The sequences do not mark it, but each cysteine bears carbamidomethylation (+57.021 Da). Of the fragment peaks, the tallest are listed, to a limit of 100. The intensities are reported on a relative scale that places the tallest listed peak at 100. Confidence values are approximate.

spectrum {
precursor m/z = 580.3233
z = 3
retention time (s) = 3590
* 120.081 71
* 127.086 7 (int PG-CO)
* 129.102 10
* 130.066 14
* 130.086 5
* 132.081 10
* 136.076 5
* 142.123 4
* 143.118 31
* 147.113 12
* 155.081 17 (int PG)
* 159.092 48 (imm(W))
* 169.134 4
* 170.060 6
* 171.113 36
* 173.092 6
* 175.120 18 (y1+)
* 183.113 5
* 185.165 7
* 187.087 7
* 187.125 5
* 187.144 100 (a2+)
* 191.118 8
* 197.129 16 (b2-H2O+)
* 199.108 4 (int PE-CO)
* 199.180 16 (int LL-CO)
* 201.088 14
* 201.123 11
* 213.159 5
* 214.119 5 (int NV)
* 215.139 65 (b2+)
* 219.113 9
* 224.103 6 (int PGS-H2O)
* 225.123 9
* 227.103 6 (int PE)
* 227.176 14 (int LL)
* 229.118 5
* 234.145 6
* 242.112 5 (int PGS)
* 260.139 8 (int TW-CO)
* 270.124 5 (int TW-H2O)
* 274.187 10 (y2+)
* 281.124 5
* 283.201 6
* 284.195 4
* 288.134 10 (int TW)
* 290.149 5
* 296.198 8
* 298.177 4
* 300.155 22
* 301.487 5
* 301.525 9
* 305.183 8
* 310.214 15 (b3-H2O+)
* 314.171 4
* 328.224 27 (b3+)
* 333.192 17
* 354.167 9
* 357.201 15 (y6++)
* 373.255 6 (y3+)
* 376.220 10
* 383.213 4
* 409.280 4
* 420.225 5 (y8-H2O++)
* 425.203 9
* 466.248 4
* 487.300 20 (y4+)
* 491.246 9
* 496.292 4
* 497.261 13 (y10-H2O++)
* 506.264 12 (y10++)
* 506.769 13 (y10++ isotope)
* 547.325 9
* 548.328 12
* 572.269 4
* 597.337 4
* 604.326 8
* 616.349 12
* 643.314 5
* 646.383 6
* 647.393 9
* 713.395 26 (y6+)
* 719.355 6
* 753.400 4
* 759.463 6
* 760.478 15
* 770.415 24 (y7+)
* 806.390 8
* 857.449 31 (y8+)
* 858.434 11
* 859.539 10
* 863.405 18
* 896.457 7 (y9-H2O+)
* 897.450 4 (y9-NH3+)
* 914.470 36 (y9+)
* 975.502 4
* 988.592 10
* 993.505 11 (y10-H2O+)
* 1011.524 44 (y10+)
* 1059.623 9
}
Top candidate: TLLITWPGSGPENVVR (prob. 99%)
Elemental formula: C79H127N21O23 | Calculated monoisotopic mass: 1737.9414 Da | Precursor mass error: +3.8 ppm | Matched intensity: 52% | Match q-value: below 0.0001 | Neutral mass: 1737.948 Da
Further peaks fit a co-eluting peptide: ELEAFAAFGSDLDAASK/3 at m/z 581.28, with y1+ 147.113, y2+ 234.145, y3+ 305.183, y4+ 376.220, y5+ 491.246, y6+ 604.326, y7+ 719.355, y8+ 806.390, y9+ 863.405

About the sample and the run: The sample was taken from Streptomyces peucetius subsp. caesius. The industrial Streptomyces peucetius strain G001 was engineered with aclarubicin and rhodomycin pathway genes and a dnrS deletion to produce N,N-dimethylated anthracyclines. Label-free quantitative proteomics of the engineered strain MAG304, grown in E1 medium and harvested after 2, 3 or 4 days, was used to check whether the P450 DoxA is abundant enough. Cleavage enzyme: trypsin. Run on Q Exactive HF, fragmented with HCD.